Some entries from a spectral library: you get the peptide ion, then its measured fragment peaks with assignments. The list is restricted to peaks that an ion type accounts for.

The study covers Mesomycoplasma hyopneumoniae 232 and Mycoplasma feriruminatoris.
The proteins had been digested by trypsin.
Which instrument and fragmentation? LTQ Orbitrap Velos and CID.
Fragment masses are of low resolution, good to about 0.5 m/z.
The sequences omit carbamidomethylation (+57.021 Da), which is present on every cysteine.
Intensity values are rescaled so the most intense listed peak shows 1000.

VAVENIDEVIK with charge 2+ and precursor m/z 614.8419
mass=260.15;height=77 y2
mass=270.09;height=89 b3
mass=359.32;height=75 y3
mass=488.33;height=160 y4
mass=496.24;height=162 b5-NH3
mass=520.97;height=89 y9-H2O 2+
mass=529.82;height=667 y9 2+
mass=556.49;height=58 y10-H2O 2+
mass=565.38;height=90 y10 2+
mass=586.41;height=85 y5-NH3
mass=716.44;height=355 y6
mass=741.41;height=71 b7
mass=812.54;height=114 y7-H2O
mass=830.49;height=1000 y7
mass=831.46;height=168 y7 M+1
mass=870.51;height=68 b8
mass=941.47;height=80 y8-H2O or a9
mass=959.52;height=850 y8
mass=960.53;height=153 y8 M+1
mass=969.59;height=79 b9
mass=1058.59;height=616 y9
mass=1059.60;height=100 y9 M+1
mass=1082.63;height=130 b10
mass=1129.69;height=108 y10
Probability correct: 99%